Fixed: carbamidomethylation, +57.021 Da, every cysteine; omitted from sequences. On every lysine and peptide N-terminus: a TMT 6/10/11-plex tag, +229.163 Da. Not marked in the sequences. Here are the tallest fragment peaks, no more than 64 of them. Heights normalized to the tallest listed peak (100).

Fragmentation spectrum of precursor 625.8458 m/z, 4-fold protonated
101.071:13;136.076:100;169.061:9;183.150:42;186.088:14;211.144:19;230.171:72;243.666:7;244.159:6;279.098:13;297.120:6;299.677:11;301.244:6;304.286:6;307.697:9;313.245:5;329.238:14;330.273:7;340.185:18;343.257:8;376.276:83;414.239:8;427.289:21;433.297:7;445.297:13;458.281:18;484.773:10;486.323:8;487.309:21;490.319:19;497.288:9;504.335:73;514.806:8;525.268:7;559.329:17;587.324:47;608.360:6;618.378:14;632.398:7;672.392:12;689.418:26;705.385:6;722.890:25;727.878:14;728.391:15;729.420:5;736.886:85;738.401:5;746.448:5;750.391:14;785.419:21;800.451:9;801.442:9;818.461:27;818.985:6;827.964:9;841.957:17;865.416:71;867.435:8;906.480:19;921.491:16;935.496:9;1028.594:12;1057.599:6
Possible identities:
- IDEYDYSKPIEGQQK	99%
Modified residues: only the fixed ones
Chemical formula: C104[13C]12H181N22[15N]3O35
Backbone bonds with an ion: 12 of 14
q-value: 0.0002
Observed mass: 2499.354 Da
Residues the ladder does not order: Y6-K8
Assignments:
101.071:13 imm Q;136.076:100 imm Y;169.061:9 n/a;183.150:42 int PI-CO;186.088:14 int GQ;211.144:19 int PI;230.171:72 intact tag;243.666:7 n/a;244.159:6 y(2)-NH3 2+;279.098:13 int YD;297.120:6 n/a;299.677:11 n/a;301.244:6 n/a;304.286:6 n/a;307.697:9 n/a;313.245:5 n/a;329.238:14 n/a;330.273:7 n/a;340.185:18 int PIE;343.257:8 b(1);376.276:83 y(1);414.239:8 n/a;427.289:21 int SK-H2O;433.297:7 n/a;445.297:13 int SK;458.281:18 b(2);484.773:10 n/a;486.323:8 y(2)-H2O;487.309:21 y(2)-NH3;490.319:19 n/a;497.288:9 n/a;504.335:73 y(2);514.806:8 y(7) 2+;525.268:7 int PIEGQ;559.329:17 a(3);587.324:47 b(3);608.360:6 int YSK;618.378:14 n/a;632.398:7 y(3);672.392:12 y(4)-NH3;689.418:26 y(4);705.385:6 n/a;722.890:25 n/a;727.878:14 b(8)-H2O 2+;728.391:15 n/a;729.420:5 n/a;736.886:85 b(8) 2+;738.401:5 n/a;746.448:5 n/a;750.391:14 b(4);785.419:21 b(9) 2+;800.451:9 y(5)-H2O;801.442:9 y(5)-NH3;818.461:27 y(5);818.985:6 n/a;827.964:9 n/a;841.957:17 b(10) 2+;865.416:71 b(5);867.435:8 n/a;906.480:19 b(11) 2+;921.491:16 n/a;935.496:9 n/a;1028.594:12 y(7);1057.599:6 n/a

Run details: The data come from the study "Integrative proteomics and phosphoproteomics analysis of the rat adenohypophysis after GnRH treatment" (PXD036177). Sampled organism(s): Rattus norvegicus. Conditions of this sample: material: adenohypophysis; multiplexed conditions: negative control and GnRH (gonadorelin) treated. Proteins were subjected to digestion with trypsin. Mass spectrometer Q Exactive HF, fragmentation HCD.